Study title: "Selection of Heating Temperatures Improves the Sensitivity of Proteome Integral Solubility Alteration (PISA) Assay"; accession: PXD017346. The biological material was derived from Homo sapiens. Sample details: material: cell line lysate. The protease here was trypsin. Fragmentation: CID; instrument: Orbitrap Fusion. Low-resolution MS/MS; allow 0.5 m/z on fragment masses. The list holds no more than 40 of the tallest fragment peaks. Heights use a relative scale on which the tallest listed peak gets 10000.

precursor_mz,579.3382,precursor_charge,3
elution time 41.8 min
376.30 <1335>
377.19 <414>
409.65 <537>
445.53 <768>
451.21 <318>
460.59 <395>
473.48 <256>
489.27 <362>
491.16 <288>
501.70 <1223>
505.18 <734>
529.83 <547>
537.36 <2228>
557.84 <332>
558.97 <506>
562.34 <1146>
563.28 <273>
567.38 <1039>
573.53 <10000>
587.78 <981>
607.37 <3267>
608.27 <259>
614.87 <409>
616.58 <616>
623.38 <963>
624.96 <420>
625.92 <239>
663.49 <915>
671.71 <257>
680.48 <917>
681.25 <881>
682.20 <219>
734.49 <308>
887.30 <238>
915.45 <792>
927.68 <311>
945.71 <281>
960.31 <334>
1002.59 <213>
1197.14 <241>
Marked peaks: y1 +K[+229.1629] 376.30; y2 +E 505.18; y3 +G 562.34; y4 +T 663.49; y5 +A 734.49; b6^2 445.53; b7 +L 1002.59; b7^2 501.70; b8^2 +A 537.36; b9^2 +T 587.78; b10^2 +G 616.58; b10-H2O^2 607.37; precursor-H2O^3 573.53; y1+i 377.19; y3+i 563.28
Candidate: [+229.1629]-VENFVALATGEK[+229.1629]
Posterior probability: 0.90
Modifications: a TMT 6/10/11-plex tag on the N-terminus and a TMT 6/10/11-plex tag on K12; Elemental formula: C73[13C]8H132N16[15N]2O23; Precursor error: +0.3 ppm; Intensity explained: 68%; Backbone bonds with an ion: 6 of 11; From protein: Peptidyl-prolyl cis-trans isomerase C (PPIC, P45877); Position in protein: 67-78; Protein's organism: Homo sapiens; Neutral mass: 1734.993 Da; Residues the ladder does not order: V1-A6